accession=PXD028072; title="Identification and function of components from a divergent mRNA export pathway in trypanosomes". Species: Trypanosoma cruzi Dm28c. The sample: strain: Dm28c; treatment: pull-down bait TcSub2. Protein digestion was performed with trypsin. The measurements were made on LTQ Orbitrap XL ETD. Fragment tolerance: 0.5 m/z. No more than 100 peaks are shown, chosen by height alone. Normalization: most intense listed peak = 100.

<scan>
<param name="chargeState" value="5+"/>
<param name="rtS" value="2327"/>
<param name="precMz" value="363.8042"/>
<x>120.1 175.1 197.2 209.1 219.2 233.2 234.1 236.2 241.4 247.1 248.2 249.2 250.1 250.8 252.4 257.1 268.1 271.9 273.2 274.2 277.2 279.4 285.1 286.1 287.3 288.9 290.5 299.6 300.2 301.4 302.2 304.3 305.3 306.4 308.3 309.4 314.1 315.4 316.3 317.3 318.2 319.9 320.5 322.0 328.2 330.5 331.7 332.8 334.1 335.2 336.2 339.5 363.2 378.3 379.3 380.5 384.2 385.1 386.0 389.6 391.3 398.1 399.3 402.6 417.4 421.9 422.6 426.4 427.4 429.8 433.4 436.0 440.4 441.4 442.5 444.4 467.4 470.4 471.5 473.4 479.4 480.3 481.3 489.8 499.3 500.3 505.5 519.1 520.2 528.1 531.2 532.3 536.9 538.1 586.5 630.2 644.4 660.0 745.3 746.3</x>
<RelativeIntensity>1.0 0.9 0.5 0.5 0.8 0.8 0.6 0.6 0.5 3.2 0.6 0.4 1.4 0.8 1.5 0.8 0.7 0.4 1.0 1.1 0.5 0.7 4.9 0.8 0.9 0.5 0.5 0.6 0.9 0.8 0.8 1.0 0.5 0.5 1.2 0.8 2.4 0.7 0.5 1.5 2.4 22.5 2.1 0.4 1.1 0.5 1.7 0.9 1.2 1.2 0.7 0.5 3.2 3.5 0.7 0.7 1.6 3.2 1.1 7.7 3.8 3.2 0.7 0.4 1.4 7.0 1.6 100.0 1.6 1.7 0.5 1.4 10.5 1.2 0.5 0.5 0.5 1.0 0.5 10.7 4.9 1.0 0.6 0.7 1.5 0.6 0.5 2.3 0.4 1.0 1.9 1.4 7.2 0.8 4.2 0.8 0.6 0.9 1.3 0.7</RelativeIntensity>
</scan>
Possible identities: {"LFHVFVDSDKKPQVR": 0.99}
Modifications: none | Molecular formula: C84H131N23O22 | Calculated monoisotopic mass: 1813.9839 Da | Bond coverage: 6 of 14 | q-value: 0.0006
Matched peaks: 319.9 is y8^3+ | 378.3 is y6^2+ | 398.1 is b3 | 399.3 is b3 M+1 | 440.4 is y11^3+ | 473.4 is b8^2+ or y12^3+ | 519.1 is y13^3+ | 536.9 is y9^2+